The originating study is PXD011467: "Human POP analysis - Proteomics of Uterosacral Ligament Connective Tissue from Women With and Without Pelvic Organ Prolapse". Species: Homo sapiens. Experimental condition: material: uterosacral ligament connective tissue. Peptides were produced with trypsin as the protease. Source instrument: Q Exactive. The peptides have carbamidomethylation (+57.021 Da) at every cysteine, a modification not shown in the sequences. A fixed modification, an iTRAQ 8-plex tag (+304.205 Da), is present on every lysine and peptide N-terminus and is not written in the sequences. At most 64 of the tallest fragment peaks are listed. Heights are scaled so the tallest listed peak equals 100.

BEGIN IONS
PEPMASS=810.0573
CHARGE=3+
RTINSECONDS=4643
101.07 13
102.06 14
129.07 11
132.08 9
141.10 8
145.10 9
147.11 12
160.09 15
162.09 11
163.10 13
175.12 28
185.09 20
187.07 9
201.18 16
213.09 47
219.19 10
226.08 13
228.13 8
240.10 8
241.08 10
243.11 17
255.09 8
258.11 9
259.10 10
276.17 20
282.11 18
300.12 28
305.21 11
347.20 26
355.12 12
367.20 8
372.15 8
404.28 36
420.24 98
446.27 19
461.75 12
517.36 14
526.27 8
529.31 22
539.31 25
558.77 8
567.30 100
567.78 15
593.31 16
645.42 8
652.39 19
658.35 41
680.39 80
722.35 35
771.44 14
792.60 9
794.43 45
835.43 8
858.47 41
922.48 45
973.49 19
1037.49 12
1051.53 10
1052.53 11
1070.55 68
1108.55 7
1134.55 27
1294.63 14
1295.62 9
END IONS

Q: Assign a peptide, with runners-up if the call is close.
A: DFLNQEGADPDSIEM(+15.99)VATR [99%]

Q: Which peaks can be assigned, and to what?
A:
567.30	b2
420.24	b1
680.39	b3
1070.55	y10-CH4SO
213.09	int DP
922.48	b5
794.43	b4
858.47	y8-CH4SO
658.35	y6-CH4SO
722.35	y6
175.12	y1
300.12	int PDS
1134.55	y10
347.20	y3
539.31	a2
529.31	y5-CH4SO
276.17	y2
185.09	int DP-CO
446.27	y4
973.49	y9-CH4SO
652.39	a3
282.11	int PDS-H2O
243.11	int NQ
593.31	y5
567.78	y10(2+)
1294.63	b9
771.44	y7-CH4SO
102.06	immonium E
101.07	immonium Q
1037.49	y9
305.21	cleaved tag
1052.53	b6 iso1
129.07	int GA
1051.53	b6
258.11	int QE
187.07	int EG
835.43	y7
372.15	int NQE
558.77	y10-H2O(2+)
228.13	int LN
240.10	int QE-H2O
1108.55	b7